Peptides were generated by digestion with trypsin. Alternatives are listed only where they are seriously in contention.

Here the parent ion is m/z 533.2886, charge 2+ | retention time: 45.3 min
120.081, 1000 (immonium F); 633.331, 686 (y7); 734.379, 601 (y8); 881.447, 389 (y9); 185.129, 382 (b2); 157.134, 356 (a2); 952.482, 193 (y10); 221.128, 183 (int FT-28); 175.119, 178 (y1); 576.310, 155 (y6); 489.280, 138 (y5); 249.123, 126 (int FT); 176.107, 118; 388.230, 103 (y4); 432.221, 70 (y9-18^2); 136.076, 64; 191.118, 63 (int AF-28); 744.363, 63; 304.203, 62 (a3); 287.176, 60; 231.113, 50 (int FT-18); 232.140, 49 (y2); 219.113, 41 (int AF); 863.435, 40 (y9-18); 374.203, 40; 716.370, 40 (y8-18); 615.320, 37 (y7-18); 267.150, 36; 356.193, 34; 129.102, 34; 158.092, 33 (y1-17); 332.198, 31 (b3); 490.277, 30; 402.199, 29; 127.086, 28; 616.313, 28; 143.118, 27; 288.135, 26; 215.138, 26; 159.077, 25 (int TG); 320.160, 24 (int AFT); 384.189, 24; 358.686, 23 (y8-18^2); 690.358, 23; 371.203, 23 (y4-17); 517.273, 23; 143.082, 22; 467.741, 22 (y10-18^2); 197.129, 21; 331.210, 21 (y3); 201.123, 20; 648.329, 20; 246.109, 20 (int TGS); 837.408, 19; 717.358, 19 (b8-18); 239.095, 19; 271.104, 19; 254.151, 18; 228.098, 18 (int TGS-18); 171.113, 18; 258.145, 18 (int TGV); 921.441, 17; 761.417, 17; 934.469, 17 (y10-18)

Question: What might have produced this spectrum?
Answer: LAFTGSTGVGR
Confidence: 99%

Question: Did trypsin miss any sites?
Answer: No site was missed.